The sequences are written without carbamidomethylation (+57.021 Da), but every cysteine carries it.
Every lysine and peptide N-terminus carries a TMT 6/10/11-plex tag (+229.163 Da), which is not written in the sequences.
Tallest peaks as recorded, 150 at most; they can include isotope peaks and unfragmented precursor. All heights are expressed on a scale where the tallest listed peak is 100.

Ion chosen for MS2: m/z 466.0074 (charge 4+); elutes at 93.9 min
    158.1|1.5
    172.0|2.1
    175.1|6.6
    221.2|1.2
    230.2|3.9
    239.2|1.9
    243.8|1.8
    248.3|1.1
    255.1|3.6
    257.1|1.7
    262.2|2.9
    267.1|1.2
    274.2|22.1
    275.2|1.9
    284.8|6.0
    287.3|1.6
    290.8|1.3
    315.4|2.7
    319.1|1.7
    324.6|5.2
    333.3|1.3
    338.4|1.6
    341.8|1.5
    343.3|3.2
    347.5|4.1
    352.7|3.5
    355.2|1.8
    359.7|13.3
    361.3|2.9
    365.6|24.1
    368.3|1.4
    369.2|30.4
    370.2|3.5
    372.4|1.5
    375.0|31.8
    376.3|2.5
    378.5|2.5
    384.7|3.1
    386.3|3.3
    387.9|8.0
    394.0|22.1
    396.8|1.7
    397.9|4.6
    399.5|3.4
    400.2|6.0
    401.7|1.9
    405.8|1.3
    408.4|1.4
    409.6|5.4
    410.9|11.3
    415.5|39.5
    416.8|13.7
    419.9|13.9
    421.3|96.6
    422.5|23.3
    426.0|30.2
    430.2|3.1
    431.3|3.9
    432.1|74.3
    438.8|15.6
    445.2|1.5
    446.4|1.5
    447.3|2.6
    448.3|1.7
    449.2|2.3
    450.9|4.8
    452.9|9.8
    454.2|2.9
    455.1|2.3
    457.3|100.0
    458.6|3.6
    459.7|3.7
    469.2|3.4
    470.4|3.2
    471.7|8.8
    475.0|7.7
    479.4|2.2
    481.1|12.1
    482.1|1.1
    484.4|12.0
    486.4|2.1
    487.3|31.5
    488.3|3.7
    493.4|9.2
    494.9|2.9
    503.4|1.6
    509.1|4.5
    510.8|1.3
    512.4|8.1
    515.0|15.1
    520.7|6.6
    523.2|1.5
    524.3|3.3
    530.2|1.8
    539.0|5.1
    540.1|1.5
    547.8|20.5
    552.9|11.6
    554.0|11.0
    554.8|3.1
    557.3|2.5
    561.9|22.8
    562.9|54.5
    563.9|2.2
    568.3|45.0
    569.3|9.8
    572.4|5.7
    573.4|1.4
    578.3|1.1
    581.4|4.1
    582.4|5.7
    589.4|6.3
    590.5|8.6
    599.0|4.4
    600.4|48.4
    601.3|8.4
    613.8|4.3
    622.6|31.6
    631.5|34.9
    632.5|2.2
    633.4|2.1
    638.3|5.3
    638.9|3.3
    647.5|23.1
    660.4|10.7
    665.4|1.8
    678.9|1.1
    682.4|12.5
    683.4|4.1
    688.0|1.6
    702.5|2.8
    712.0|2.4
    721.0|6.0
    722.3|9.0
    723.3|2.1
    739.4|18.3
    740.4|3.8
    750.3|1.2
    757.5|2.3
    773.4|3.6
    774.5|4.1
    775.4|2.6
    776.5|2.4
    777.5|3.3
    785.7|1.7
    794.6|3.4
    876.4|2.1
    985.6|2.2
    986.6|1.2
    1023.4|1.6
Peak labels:
y1 +R 175.1
y2 +V 274.2
y3 +F 421.3
y4 +F 568.3
y5 +N 682.4
y6 +G 739.4
y7 +H 876.4
y7 2+ 438.8
y8 2+ +F 512.4
y9 2+ +T 562.9
y10 2+ +H 631.5
b2 +GL 400.2
b3 +S 487.3
b4 +I 600.4
b5 2+ +H 369.2
b6 2+ +T 419.9
b7 +F 985.6
b7 2+ 493.4
b8 2+ +H 561.9
b8 3+ 375.0
b9 2+ +G 590.5
b9 3+ 394.0
b10 2+ +N 647.5
b10 3+ 432.1
b11 3+ +F 481.1
b4-H2O 582.4
b7-H2O 2+ 484.4
b8-H2O 2+ 552.9
y6-NH3 or y12-H2O 2+ 722.3
b3 13C 488.3
y4 13C 569.3
b4 13C 601.3
y5 13C 683.4
y6 13C 740.4
b7 13C 986.6
Peptide: GLSIHTFHGNFFVR [99%]
Mods: only the fixed ones
Chemical formula: C85[13C]4H130N23[15N]O20
Bond coverage: 12 of 13
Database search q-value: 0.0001
Organism: Homo sapiens
Precursor neutral mass: 1860.000 Da
Order not shown by the fragments: G1-L2

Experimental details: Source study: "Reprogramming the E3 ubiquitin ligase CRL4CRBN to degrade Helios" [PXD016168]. Sample origin: Homo sapiens. The proteins were cleaved with trypsin. For these measurements the instrument was Orbitrap Fusion Lumos and fragmentation was done by CID. Fragment masses are of low resolution, good to about 0.5 m/z.